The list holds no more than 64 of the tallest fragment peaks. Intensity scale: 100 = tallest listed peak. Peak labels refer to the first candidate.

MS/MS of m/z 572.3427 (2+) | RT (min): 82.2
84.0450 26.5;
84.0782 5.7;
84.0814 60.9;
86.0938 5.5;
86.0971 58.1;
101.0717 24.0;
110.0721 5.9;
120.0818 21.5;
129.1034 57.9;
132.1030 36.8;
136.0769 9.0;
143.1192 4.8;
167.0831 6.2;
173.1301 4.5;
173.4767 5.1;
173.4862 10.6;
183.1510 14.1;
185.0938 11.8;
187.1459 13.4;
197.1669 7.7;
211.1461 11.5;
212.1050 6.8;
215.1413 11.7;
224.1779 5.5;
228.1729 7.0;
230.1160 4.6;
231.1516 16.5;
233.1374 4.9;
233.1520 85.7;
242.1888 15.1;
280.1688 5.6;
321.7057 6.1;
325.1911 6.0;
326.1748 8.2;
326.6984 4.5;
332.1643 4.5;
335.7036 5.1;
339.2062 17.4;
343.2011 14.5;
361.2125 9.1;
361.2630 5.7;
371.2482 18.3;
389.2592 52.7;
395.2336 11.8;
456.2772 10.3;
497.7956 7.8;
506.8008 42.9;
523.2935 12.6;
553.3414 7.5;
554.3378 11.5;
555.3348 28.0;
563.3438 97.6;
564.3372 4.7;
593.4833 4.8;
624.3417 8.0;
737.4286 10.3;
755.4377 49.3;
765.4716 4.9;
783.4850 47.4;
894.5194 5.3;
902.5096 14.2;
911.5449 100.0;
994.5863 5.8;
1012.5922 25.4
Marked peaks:
imm Q-NH3 84.0450
imm K-NH3 84.0814
imm L/I 86.0971
imm Q 101.0717
imm F 120.0818
y_1 132.1030
int. PS-H2O 167.0831
int. PL-CO 183.1510
int. PS 185.0938
int. PL 211.1461
int. QT-H2O 212.1050
y_2-H2O 215.1413
b_2-H2O 224.1779
int. QT 230.1160
y_2 233.1520
b_2 242.1888
b_6-H2O^2 326.6984
int. FPS 332.1643
b_6^2 335.7036
int. PLQ 339.2062
y_3-H2O 343.2011
y_3 361.2125
a_3 361.2630
b_3-H2O 371.2482
b_3 389.2592
int. PSPL 395.2336
b_8^2 456.2772
b_9-H2O^2 497.7956
b_9^2 506.8008
int. PSPLQ 523.2935
y_5-H2O 553.3414
b_5-H2O 555.3348
prec-H2O^2 563.3438
int. PSPLQT 624.3417
y_7-H2O 737.4286
y_7 755.4377
b_7-H2O 765.4716
b_7 783.4850
b_8-NH3 894.5194
y_8 902.5096
b_8 911.5449
b_9-H2O 994.5863
b_9 1012.5922
Sequence: KLFPSPLQTL (very high)
PTMs: none
Molecular formula: C55H90N12O14
Bonds covered: 6 of 9
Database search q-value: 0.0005
Organism: Homo sapiens
Residues whose order the peaks leave open: K1-L2, P4-P6

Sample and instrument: Biological source: Homo sapiens. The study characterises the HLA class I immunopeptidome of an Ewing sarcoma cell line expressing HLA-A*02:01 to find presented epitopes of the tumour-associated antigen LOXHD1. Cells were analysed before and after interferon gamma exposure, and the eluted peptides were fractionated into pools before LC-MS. The sample: run type: fraction series; strain: SK-N-MC expressing HLA-A*02:01; material: cells; health: Ewing sarcoma; treatment: interferon gamma; dose: 100 IU/mL; time: 24 h; extract: HLA class I peptides (bb7.2 immunoprecipitation); fraction: 9. Keep in mind that nobody digested this sample with a protease before measuring it. The fragmentation method was HCD, and the measurements were made on Orbitrap Fusion.